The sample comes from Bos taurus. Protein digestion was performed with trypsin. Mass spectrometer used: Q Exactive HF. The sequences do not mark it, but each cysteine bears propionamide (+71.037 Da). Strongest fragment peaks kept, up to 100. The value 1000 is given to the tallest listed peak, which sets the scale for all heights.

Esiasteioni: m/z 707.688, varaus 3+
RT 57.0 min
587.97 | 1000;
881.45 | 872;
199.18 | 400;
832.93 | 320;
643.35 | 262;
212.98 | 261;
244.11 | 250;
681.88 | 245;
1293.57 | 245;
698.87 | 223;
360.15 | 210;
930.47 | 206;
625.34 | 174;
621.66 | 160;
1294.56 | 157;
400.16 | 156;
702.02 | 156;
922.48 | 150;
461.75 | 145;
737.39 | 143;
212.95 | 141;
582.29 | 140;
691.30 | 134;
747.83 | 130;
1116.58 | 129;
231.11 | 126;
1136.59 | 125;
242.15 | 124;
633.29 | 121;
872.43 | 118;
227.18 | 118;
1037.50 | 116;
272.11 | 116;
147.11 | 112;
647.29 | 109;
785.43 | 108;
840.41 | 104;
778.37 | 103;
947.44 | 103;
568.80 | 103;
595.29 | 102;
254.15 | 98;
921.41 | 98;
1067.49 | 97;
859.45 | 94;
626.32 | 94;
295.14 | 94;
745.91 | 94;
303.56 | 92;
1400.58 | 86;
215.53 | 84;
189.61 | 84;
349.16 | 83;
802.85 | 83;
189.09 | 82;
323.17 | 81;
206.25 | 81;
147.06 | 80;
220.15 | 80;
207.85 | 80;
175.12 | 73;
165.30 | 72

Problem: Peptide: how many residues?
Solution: 18 residues long.

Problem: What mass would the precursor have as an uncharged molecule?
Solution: 2120.042 Da, which is the difference m/z − 1.00728 multiplied by 3.

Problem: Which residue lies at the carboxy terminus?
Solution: Lysine (K)

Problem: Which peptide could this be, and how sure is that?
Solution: (pyro)-QFTPCQLLVDHANNPNKK, confident, 99%

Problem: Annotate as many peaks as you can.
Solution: y(15)+++ at 587.97 | y(15)++ at 881.45 | y(14)++ at 832.93 | y(12)++ at 681.88 | b(3) at 360.15 | y(11)++ at 625.34 | y(16)+++ at 621.66 | internal PCQ at 400.16 | p-NH3+++ at 702.02 | y(8) at 922.48 | y(8)++ at 461.75 | y(13)-NH3++ at 737.39 | a(2) at 231.11 | y(10) at 1136.59 | y(9) at 1037.50 | y(1) at 147.11 | y(7) at 785.43 | y(10)++ at 568.80 | y(13)++ at 745.91